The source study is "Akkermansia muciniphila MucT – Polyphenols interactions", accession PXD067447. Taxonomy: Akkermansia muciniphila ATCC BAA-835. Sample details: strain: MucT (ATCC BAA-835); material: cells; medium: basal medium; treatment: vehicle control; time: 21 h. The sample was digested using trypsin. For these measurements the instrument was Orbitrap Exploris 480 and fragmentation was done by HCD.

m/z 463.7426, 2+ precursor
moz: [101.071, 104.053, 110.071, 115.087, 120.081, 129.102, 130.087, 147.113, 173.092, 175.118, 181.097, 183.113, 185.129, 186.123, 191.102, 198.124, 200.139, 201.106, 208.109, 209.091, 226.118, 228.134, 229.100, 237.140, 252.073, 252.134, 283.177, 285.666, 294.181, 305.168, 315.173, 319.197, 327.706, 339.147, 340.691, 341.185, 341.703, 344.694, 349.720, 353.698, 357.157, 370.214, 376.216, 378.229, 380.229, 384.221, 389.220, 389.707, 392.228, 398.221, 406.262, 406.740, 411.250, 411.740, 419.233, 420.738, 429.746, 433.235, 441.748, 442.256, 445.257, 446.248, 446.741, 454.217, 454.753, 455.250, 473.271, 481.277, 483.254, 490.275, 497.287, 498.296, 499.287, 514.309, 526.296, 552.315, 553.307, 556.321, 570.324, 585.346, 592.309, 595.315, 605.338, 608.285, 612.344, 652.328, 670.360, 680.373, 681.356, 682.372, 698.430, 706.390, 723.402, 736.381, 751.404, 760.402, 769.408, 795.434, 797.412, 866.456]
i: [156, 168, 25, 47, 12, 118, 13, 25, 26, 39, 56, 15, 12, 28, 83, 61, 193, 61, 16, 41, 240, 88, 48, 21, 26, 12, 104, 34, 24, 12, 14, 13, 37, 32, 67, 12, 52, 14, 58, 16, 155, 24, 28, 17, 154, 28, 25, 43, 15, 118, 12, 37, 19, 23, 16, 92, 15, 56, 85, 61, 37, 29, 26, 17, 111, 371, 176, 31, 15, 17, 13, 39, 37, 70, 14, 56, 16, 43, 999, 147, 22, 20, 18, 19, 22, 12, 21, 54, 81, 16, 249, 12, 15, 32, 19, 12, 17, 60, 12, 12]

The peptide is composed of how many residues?
Residue count: 9.

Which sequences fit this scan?
  MPQPPGKTA (0.99)

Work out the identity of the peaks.
570.324 is y6, 226.118 is int(PQ), 473.271 is y5, 104.053 is immonium M, 101.071 is immonium Q, 357.157 is b3, 380.229 is int(PPGK), 398.221 is y8^2+, 283.177 is int(PGK), 228.134 is y5-H2O^2+, 191.102 is y2, 681.356 is y7-NH3, 340.691 is y7-H2O^2+, 201.106 is a2, 198.124 is int(PQ-CO), 795.434 is y8, 552.315 is y6-H2O, 680.373 is y7-H2O, 229.100 is b2, 389.707 is y8-NH3^2+, 285.666 is y6^2+, 736.381 is b7, 339.147 is b3-H2O, 481.277 is int(PPGKT), 384.221 is int(PGKT), 376.216 is y4, 186.123 is int(GK), 173.092 is y2-H2O, 389.220 is y8-H2O^2+, 237.140 is y5^2+, 608.285 is b6, 605.338 is int(PQPPGK), 319.197 is y3, 341.185 is y7-NH3^2+, 252.134 is int(PPG)

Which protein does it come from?
Peptide deformylase (def, B2UMC6), residues 218 to 226.

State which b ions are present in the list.
b2, b3, b6 and b7.